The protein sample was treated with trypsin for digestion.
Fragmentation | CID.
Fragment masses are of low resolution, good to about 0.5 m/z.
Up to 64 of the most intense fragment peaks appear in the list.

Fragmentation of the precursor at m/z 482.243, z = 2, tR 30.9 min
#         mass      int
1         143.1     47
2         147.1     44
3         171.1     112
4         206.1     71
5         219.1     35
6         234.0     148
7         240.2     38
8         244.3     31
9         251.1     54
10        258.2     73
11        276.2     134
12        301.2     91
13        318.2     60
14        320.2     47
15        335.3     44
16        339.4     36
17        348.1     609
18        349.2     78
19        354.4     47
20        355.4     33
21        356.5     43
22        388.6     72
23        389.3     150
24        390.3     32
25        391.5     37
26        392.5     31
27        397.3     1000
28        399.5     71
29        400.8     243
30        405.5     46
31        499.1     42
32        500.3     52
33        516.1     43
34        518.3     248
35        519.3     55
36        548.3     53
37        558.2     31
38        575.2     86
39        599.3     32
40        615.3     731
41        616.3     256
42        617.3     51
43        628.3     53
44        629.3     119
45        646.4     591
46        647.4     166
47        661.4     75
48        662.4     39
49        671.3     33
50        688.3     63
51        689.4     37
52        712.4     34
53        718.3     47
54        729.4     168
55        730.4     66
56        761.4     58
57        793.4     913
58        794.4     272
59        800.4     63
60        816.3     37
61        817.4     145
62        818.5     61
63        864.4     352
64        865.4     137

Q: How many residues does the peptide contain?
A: 8 amino acid residues.

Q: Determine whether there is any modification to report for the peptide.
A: Yes. Present: oxidation on M3.

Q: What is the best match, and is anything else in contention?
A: VAM(ox)QEIEK 99%

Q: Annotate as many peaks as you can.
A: 143.1 -> a(2); 147.1 -> y(1); 171.1 -> b(2); 258.2 -> y(2)-18; 276.2 -> y(2); 318.2 -> b(3); 389.3 -> y(3); 390.3 -> y(3) isotope; 397.3 -> y(6)^2; 500.3 -> y(4)-18; 518.3 -> y(4); 519.3 -> y(4) isotope; 558.2 -> b(5)-17; 575.2 -> b(5); 628.3 -> y(5)-18; 629.3 -> y(5)-17; 646.4 -> y(5); 647.4 -> y(5) isotope; 671.3 -> b(6)-17; 688.3 -> b(6); 689.4 -> b(6) isotope; 793.4 -> y(6); 794.4 -> y(6) isotope; 800.4 -> b(7)-17; 817.4 -> b(7); 818.5 -> b(7) isotope; 864.4 -> y(7); 865.4 -> y(7) isotope

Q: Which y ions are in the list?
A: y1, y2, y3, y4, y5, y6 and y7.

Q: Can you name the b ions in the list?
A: b2, b3, b5, b6 and b7.